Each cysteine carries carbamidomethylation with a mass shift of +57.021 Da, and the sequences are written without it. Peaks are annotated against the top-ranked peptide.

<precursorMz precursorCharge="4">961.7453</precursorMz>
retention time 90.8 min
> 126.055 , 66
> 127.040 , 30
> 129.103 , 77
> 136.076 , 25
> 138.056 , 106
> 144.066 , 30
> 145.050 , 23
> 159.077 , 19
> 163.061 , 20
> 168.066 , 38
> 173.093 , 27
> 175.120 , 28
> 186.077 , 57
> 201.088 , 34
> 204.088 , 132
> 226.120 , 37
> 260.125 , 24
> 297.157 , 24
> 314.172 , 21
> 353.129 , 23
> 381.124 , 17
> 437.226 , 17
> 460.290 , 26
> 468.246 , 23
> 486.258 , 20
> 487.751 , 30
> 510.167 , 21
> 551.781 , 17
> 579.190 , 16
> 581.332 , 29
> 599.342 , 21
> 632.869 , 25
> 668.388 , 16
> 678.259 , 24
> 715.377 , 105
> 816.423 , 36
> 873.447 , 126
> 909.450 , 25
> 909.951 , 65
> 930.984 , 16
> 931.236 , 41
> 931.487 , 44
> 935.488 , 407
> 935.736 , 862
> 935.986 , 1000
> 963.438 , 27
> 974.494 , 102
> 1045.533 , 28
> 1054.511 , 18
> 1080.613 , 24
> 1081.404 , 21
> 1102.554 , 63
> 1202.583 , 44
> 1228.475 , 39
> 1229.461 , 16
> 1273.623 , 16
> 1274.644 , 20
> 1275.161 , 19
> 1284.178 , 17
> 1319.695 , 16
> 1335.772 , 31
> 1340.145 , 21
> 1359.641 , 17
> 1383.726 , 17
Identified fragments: -
Proposed peptide: unknown
Measured neutral mass: 3842.952 Da

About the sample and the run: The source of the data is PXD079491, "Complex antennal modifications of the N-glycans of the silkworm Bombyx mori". The specimen is from Bombyx mori. Silkworm proteins, HILIC-enriched and trypsin-digested in solution (or gel bands in-gel digested), run on an Ultimate 3000 nano-HPLC with PepMap precolumn and a Q Exactive HF by LC-MS/MS. Experimental condition: extract: HILIC glycopeptide enrichment, trypsin in-solution digest. Proteins were subjected to digestion with trypsin. Spectra from Q Exactive HF, fragmentation method HCD.